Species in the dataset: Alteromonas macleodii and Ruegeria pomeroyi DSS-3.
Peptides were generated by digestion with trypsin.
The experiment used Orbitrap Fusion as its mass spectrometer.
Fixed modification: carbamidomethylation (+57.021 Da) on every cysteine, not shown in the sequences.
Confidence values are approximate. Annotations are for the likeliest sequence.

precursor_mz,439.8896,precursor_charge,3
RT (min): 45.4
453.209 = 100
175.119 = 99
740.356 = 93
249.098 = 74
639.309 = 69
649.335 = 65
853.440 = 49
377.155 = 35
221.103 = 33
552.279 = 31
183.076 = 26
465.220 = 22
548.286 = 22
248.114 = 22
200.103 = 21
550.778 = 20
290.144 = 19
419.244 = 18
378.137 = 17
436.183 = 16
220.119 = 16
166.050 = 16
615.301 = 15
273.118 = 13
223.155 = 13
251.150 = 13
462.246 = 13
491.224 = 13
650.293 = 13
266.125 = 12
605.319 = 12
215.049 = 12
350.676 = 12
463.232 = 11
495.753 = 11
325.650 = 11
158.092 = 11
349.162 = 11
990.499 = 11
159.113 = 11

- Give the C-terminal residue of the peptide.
  R, arginine.

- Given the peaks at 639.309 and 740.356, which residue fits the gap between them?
  gap=101.047; residue=threonine (T); residue mass=101.048

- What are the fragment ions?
  158.092,y(1)-NH3
175.119,y(1)
183.076,b(2)-NH3
200.103,b(2)
223.155,internal HI-CO
251.150,internal HI
266.125,internal QH
273.118,y(2)-NH3
290.144,y(2)
436.183,y(3)-NH3
453.209,y(3)
465.220,b(4)
495.753,y(8) 2+
550.778,y(9)-H2O 2+
552.279,y(4)
615.301,y(10)-NH3 2+
639.309,y(5)
740.356,y(6)
853.440,y(7)
990.499,y(8)

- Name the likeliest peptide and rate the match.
  1. AQQHITSVYDR: secure, 99%

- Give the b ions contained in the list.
  b2 and b4.